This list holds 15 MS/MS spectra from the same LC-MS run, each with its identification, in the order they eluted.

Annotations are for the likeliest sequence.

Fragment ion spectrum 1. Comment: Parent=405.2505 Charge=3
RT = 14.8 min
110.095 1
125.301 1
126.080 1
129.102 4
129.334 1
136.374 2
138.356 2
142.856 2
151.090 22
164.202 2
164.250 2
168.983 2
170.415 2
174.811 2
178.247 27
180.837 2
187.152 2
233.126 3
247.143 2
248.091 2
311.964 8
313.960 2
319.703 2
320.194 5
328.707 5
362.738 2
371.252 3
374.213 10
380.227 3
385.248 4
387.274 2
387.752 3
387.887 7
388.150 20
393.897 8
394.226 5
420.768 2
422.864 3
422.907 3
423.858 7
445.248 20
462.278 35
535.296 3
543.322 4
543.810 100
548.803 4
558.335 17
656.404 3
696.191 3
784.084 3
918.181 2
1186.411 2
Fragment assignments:
374.21 → y3
445.25 → y4
558.34 → y5
543.32 → b5
656.40 → b6
328.71 → b6++
385.25 → b7++
420.77 → b8++
319.70 → b6-H2O++
320.19 → b6-NH3++
Call: KSKQAILAAQR (prob. 0.90)
Calculated monoisotopic mass: 1212.7303 Da
Cleavages seen: 4 of 10
Protein's organism: Homo sapiens

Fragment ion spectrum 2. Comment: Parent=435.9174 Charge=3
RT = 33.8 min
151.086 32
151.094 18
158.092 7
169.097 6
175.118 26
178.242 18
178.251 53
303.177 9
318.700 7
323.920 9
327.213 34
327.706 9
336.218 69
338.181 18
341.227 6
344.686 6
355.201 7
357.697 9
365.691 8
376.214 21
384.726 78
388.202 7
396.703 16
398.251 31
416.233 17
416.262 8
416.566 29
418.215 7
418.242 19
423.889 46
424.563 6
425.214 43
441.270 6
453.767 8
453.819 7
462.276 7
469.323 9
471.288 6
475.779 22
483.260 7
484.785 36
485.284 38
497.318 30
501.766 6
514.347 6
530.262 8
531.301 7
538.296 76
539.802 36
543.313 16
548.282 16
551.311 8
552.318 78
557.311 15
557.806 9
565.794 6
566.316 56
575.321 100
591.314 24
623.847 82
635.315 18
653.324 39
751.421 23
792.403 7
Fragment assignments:
175.12 → y1
338.18 → y2
425.21 → y3
538.30 → y4
653.32 → y5
483.26 → y8++
539.80 → y9++
575.32 → y10++
341.23 → b3
398.25 → b4
497.32 → b5
327.21 → b6++
384.73 → b7++
441.27 → b8++
484.79 → b9++
566.32 → b10++
158.09 → y1-NH3
635.32 → y5-H2O
792.40 → y6-NH3
396.70 → y6-NH3++
318.70 → b6-NH3++
751.42 → b7-NH3
376.21 → b7-NH3++
475.78 → b9-H2O++
557.31 → b10-H2O++
557.81 → b10-NH3++
469.32 → a5
485.28 → b9++ isotope
Call: RALGVRDLSYR (prob. 0.99)
Calculated monoisotopic mass: 1304.7313 Da
Cleavages seen: 10 of 10
Protein's organism: Homo sapiens

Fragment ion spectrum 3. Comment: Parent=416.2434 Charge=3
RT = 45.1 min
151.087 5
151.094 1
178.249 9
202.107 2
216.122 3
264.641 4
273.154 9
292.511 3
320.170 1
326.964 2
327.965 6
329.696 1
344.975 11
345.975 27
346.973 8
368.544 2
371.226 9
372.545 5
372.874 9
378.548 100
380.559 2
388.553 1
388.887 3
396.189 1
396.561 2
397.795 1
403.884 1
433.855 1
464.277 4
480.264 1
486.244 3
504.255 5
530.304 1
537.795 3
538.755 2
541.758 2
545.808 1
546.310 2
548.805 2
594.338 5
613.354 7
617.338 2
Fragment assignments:
464.28 → y7++
545.81 → y8++
320.17 → b2
504.26 → b4
617.34 → b5
480.26 → b7++
613.35 → y4-NH3
486.24 → b4-H2O
Call: RYPSLWRRL (prob. 0.90)
Calculated monoisotopic mass: 1245.7095 Da
Cleavages seen: 5 of 8
Protein's organism: Homo sapiens

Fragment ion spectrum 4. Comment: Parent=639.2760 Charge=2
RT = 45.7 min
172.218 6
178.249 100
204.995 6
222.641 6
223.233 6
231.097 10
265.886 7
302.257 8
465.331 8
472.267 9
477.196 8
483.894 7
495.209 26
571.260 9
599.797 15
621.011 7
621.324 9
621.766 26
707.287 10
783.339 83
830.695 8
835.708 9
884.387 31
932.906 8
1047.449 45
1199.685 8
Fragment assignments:
571.26 → y5
783.34 → y7
884.39 → y8
1047.45 → y9
231.10 → b2
495.21 → b4
707.29 → b6
477.20 → b4-H2O
Call: TEYTPDPNHGF (prob. 0.90)
Calculated monoisotopic mass: 1276.5360 Da
Cleavages seen: 4 of 10
Protein's organism: Homo sapiens

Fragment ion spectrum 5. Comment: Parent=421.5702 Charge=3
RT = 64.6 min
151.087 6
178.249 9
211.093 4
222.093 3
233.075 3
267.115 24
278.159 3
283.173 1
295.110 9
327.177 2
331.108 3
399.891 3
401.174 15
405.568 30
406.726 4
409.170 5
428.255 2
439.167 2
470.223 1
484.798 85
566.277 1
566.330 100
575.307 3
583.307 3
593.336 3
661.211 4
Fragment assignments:
428.26 → y6++
484.80 → y7++
566.33 → y8++
295.11 → b2
267.12 → a2
Call: MYIRYLYKL (prob. 0.90)
Calculated monoisotopic mass: 1261.6893 Da
Cleavages seen: 3 of 8

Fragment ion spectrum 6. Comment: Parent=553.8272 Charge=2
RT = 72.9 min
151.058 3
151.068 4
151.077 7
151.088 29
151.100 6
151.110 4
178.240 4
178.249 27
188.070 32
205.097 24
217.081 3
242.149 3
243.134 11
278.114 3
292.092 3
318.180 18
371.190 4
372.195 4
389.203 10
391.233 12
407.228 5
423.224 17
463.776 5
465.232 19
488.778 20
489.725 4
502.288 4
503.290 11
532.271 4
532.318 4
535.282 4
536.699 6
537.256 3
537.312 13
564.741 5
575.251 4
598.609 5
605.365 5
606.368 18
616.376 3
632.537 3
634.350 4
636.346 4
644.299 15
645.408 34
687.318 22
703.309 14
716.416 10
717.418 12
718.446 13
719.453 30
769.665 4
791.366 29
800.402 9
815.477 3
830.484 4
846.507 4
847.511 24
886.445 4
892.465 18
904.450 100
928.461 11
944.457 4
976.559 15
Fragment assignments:
389.20 → y3
502.29 → y4
716.42 → y6
815.48 → y7
391.23 → b3
605.37 → b5
718.45 → b6
846.51 → b7
243.13 → y2-H2O
371.19 → y3-H2O
Call: KYVTLLQEL (prob. 0.90)
Calculated monoisotopic mass: 1105.6383 Da
Cleavages seen: 5 of 8
Protein's organism: Homo sapiens

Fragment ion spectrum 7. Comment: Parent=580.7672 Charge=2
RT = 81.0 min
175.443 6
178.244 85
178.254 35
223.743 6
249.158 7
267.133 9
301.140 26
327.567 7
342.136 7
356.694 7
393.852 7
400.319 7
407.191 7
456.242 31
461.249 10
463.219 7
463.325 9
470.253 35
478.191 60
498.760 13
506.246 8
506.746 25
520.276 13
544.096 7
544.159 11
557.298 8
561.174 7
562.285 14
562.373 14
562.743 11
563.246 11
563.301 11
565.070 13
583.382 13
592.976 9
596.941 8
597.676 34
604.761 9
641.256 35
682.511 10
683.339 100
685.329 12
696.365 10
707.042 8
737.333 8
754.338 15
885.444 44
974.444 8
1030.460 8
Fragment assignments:
407.19 → y3
520.28 → y4
683.34 → y5
478.19 → b5
641.26 → b6
754.34 → b7
Call: GEAGYYLTTW (prob. 0.90)
Calculated monoisotopic mass: 1159.5186 Da
Cleavages seen: 3 of 9
Protein's organism: Homo sapiens

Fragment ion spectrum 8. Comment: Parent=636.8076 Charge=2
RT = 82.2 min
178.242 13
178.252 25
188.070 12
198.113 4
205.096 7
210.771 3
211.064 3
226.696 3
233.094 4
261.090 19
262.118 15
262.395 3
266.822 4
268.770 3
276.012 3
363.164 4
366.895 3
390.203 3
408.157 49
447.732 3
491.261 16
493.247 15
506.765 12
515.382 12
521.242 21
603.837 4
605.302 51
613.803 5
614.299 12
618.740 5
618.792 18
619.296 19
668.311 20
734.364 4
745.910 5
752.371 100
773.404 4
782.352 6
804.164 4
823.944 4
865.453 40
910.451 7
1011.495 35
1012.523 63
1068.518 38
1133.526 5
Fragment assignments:
205.10 → y1
262.12 → y2
363.16 → y3
491.26 → y4
605.30 → y5
752.37 → y6
865.45 → y7
1012.52 → y8
506.77 → y8++
261.09 → b2
408.16 → b3
521.24 → b4
668.31 → b5
782.35 → b6
910.45 → b7
1011.50 → b8
1068.52 → b9
734.36 → y6-H2O
233.09 → a2
493.25 → a4
390.20 → internal EFL
Call: MEFLFNKTGW (prob. 0.99)
Calculated monoisotopic mass: 1271.6009 Da
Cleavages seen: 8 of 9
Protein's organism: Homo sapiens

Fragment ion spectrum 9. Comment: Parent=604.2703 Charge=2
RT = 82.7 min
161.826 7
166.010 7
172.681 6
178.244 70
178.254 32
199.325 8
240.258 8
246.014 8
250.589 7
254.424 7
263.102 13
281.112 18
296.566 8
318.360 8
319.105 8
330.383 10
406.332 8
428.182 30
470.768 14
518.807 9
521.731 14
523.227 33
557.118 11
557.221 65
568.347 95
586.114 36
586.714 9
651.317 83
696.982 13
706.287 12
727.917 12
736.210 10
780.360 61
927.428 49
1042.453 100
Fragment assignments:
281.11 → y2
428.18 → y3
557.22 → y4
651.32 → b5
780.36 → b6
927.43 → b7
1042.45 → b8
521.73 → b8++
263.10 → y2-H2O
Call: KYMDIEFDF (prob. 0.99)
Calculated monoisotopic mass: 1206.5267 Da
Cleavages seen: 4 of 8

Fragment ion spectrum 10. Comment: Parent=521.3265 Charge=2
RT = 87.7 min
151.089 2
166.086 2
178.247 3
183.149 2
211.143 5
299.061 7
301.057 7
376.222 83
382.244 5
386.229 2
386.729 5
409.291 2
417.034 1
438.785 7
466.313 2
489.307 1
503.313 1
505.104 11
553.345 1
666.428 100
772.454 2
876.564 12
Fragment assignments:
166.09 → y1
376.22 → y3
489.31 → y4
772.45 → y7
466.31 → b4
553.35 → b5
666.43 → b6
382.24 → b7++
876.56 → b8
438.79 → b8++
183.15 → internal LP-CO
211.14 → internal LP
Call: RLPVSIPLF (prob. 0.99)
Calculated monoisotopic mass: 1040.6383 Da
Cleavages seen: 6 of 8
Protein's organism: Homo sapiens

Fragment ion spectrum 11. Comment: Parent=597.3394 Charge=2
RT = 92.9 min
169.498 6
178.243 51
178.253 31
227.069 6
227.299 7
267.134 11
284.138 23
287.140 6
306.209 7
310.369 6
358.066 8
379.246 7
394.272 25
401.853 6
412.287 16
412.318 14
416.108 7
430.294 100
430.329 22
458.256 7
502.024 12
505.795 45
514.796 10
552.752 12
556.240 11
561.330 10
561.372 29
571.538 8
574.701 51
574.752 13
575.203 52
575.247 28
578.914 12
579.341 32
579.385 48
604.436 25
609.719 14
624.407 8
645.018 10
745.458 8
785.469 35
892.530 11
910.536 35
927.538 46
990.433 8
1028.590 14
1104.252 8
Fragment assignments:
267.13 → y2
910.54 → y8
284.14 → b2
785.47 → b6
927.54 → b8
1028.59 → b9
514.80 → b9++
745.46 → y7-H2O
892.53 → y8-H2O
505.80 → b9-H2O++
Call: PWFKIIAATF (prob. 0.90)
Calculated monoisotopic mass: 1192.6645 Da
Cleavages seen: 4 of 9
Protein's organism: Homo sapiens

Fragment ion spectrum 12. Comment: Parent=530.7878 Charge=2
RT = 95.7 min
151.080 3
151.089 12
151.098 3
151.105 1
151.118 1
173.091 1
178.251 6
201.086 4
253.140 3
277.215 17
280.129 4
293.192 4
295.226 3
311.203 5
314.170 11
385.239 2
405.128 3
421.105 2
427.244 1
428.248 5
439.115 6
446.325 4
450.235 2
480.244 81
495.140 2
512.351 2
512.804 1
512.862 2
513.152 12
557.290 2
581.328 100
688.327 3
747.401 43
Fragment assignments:
280.13 → y2
480.24 → y4
747.40 → y7
201.09 → b2
314.17 → b3
581.33 → b6
450.24 → b5-H2O
173.09 → a2
428.25 → internal LSIN
Call: AEIPGLSINF (prob. 0.90)
Calculated monoisotopic mass: 1059.5601 Da
Cleavages seen: 4 of 9
Protein's organism: Homo sapiens

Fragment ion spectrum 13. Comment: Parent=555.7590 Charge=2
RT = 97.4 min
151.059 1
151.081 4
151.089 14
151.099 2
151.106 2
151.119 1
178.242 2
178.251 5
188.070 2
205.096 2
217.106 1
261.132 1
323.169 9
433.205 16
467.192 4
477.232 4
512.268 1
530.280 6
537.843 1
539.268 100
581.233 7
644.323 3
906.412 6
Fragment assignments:
205.10 → y1
467.19 → y3
581.23 → y4
530.28 → b5
644.32 → b6
906.41 → b8
512.27 → b5-H2O
Call: SELSLNDFW (prob. 0.90)
Calculated monoisotopic mass: 1109.5029 Da
Cleavages seen: 3 of 8
Protein's organism: Homo sapiens

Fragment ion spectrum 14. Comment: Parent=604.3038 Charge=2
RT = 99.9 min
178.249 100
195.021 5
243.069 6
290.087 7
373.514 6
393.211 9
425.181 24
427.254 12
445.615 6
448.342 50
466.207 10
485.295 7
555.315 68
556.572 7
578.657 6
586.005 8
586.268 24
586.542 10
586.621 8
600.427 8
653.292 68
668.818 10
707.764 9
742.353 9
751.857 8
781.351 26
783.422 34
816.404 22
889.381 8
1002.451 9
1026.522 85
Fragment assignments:
425.18 → y3
653.29 → y5
781.35 → y6
427.25 → b4
555.32 → b5
783.42 → b7
1026.52 → b9
Call: AELLQDLGWY (prob. 0.90)
Calculated monoisotopic mass: 1206.5921 Da
Cleavages seen: 4 of 9
Protein's organism: Homo sapiens

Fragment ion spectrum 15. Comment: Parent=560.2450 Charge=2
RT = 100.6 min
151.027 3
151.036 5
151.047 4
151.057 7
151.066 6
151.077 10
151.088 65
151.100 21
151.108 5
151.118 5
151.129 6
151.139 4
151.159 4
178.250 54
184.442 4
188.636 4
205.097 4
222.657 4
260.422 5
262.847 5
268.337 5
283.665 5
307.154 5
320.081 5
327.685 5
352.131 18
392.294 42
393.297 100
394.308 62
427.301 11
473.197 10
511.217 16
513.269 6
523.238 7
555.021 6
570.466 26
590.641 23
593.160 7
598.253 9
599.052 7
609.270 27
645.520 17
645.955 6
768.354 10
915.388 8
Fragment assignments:
205.10 → y1
352.13 → y2
609.27 → y5
511.22 → b4
598.25 → b5
768.35 → b7
915.39 → b8
Call: SEFFSGLM[Oxidation]W (prob. 0.90)
Calculated monoisotopic mass: 1118.4743 Da
Cleavages seen: 4 of 8
Protein's organism: Homo sapiens

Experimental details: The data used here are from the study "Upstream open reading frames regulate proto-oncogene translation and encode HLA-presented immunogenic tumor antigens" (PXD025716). Source species: Homo sapiens. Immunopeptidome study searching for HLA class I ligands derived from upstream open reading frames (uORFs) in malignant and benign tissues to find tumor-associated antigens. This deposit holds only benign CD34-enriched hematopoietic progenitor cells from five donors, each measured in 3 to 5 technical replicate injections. HLA class I immunoaffinity purification with pan-HLA antibody W6/32 from CD34-enriched progenitor cells; peptides separated on 25 cm PepMap nano-LC column, 90 min gradient, Orbitrap Fusion Lumos, data-dependent top-speed CID, m/z 400–650. Experimental condition: material: CD34-enriched hematopoietic progenitor cells from mobilized blood; clinical group: benign (no hematological malignancy); extract: HLA class I peptides (W6/32 immunoaffinity); method: nano-LC-MS/MS, Orbitrap Fusion Lumos, CID, positive. Proteolytic digestion was not part of the sample preparation. How were the ions fragmented? By CID.